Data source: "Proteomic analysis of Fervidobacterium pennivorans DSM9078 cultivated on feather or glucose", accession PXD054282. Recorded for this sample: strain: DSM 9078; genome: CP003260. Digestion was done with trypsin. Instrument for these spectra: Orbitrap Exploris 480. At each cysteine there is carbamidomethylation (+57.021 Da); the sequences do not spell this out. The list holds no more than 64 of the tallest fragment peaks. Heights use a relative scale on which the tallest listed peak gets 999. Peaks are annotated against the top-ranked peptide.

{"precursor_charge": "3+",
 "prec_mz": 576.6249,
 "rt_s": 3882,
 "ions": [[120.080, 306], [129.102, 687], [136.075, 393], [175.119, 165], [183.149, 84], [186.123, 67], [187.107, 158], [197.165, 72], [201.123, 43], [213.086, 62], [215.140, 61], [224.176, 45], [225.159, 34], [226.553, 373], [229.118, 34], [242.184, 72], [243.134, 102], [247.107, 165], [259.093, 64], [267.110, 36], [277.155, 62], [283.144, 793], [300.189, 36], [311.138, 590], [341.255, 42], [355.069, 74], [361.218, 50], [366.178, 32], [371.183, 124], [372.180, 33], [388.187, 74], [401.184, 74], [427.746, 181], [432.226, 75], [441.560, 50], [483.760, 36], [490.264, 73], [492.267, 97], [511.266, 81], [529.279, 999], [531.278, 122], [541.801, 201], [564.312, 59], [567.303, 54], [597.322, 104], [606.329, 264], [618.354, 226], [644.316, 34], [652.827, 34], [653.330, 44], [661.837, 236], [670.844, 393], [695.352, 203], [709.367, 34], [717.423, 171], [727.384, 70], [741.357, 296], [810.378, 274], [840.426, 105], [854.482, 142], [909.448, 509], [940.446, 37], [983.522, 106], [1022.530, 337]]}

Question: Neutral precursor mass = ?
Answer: 1726.853 Da; that is (m/z − 1.00728) times 3.

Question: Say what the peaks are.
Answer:
* 175.12 = y(1) +R
* 361.22 = y(3) +SV
* 490.26 = y(4) +E
* 618.35 = y(5) +K
* 717.42 = y(6) +V
* 854.48 = y(7) +H
* 427.75 = y(7)++
* 983.52 = y(8) +E
* 492.27 = y(8)++
* 541.80 = y(9)++ +V
* 606.33 = y(10)++ +E
* 670.84 = y(11)++ +E
* 727.38 = y(12)++ +L
* 388.19 = b(3) +[Gln->pyro-Glu]-QYL
* 483.76 = y(8)-NH3++
* 597.32 = y(10)-H2O++
* 661.84 = y(11)-H2O++
* 247.11 = a(2)
* 366.18 = int. VEH
* 136.08 = imm Y

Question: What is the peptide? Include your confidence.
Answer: [Gln->pyro-Glu]-QYLEEVEHVKESVR - 99%
Probably mixed in: KLVDMIFER (2+), giving b(2) 242.18, b(3) 341.26, y(4) 564.31, y(5) 695.35, y(6) 810.38, y(7) 909.45, y(8) 1022.53